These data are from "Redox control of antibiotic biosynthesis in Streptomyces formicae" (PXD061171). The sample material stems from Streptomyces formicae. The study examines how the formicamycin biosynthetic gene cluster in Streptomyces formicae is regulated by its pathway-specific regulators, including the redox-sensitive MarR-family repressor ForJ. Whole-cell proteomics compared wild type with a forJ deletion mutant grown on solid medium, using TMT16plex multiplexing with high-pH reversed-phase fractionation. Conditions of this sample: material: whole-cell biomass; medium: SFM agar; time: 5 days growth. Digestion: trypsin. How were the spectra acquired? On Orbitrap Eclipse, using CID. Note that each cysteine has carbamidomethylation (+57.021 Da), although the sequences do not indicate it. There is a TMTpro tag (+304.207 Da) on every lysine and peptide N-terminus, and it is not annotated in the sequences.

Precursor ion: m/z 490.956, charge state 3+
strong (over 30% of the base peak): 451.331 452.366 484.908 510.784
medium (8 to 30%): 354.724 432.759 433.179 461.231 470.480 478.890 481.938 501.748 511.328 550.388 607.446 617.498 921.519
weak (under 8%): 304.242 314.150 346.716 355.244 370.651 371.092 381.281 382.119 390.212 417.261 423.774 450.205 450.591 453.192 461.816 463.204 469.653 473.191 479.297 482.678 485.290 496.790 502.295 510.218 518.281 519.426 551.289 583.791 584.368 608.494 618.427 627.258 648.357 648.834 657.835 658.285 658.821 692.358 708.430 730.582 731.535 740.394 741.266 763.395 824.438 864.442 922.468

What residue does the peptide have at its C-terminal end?
K = lysine.

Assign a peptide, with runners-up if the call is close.
GSGWATGVK, probability 99%

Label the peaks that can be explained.
y4^2 at 354.724; y1 at 451.331; precursor-NH3^3 at 485.290; y2 at 550.388; b4 at 692.358; y4 at 708.430; b5 at 763.395; b6 at 864.442

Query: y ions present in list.
y1, y2 and y4.